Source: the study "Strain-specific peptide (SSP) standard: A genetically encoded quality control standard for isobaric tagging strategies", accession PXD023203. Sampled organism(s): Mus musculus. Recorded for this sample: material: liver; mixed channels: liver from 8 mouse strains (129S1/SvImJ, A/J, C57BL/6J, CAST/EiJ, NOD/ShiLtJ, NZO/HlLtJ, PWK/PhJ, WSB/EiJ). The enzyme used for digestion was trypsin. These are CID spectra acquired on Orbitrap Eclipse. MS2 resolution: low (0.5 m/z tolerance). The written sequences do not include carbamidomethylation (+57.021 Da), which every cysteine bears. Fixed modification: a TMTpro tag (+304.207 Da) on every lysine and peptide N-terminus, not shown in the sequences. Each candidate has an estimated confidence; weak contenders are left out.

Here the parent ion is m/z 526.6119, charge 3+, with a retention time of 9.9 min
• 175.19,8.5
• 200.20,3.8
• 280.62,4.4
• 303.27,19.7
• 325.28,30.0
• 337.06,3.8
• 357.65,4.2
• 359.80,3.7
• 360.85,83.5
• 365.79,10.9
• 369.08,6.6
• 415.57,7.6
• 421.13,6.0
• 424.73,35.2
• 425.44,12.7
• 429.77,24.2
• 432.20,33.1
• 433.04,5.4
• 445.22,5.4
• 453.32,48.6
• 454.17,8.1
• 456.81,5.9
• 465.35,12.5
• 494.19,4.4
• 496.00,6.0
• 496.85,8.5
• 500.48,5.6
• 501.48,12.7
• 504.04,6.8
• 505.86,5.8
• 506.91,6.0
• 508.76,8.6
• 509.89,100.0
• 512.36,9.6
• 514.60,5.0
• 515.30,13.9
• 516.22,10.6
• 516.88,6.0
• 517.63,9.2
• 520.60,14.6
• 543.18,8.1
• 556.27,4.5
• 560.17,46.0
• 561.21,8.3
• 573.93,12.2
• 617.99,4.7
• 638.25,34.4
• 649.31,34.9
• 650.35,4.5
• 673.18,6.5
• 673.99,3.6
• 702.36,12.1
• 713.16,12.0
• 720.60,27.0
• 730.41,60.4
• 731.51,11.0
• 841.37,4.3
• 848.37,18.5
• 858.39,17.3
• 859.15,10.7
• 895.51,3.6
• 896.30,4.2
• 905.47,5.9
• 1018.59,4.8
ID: SQEAQGLQEQR
Estimated confidence: 0.99
Other contenders: -
Molecular formula: C58[13C]7H109N19[15N]2O24
Monoisotopic mass: 1576.8130 Da
Protein's organism: Mus musculus
Neutral mass: 1576.814 Da
Order not shown by the fragments: S1-E3
Labelled peaks: y1 at 175.19, y4++ at 280.62, y2 at 303.27, b3++ at 325.28, b4++ at 360.85, y6++ at 365.79, b5++ at 424.73, y7++ at 429.77, y3 at 432.20, y3 M+1 at 433.04, b6++ at 453.32, y8++ at 465.35, b7++ at 509.89, y4-NH3 at 543.18, y4 at 560.17, y4 M+1 at 561.21, b8++ at 573.93, b9++ at 638.25, b3 at 649.31, b3 M+1 at 650.35, y5 at 673.18, y5 M+1 at 673.99, b10++ or b4-H2O at 702.36, b4 at 720.60, y6 at 730.41, y6 M+1 at 731.51, y7-NH3 at 841.37, b5 at 848.37, y7 at 858.39, b6 at 905.47, b7 at 1018.59